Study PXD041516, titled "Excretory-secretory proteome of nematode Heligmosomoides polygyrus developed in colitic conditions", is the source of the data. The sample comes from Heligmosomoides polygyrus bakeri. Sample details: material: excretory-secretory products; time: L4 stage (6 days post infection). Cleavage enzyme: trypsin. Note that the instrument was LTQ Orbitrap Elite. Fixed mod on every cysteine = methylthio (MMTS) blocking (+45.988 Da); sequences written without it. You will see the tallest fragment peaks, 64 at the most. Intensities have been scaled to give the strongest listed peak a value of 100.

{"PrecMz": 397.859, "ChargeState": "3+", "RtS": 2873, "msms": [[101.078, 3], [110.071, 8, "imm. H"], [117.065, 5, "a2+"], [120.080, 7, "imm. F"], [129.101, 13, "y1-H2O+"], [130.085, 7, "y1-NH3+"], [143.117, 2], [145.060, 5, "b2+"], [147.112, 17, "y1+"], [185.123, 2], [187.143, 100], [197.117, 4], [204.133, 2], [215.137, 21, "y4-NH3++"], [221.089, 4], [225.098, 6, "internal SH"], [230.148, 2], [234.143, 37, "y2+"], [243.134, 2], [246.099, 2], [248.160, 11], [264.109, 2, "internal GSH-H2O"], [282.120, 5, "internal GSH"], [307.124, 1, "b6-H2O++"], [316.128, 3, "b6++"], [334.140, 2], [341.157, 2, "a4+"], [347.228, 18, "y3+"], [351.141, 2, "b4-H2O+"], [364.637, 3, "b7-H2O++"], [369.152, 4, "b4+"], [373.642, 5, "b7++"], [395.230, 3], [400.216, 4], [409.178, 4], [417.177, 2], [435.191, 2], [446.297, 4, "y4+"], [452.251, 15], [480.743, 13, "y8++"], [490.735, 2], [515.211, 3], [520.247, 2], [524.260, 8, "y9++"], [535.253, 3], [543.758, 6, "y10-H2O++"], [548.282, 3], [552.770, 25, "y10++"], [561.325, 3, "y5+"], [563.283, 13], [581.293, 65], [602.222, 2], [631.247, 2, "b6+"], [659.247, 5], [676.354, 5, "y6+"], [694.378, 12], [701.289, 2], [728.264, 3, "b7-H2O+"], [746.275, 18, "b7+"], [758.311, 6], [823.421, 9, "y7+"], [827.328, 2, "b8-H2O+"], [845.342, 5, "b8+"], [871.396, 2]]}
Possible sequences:
1) SGSHFDDVISK (prob. 0.99)
Matched intensity: 49% | Backbone bonds with an ion: 10 of 10 | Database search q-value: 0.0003 | Organism: Heligmosomoides polygyrus | Observed mass: 1190.555 Da | Order not shown by the fragments: none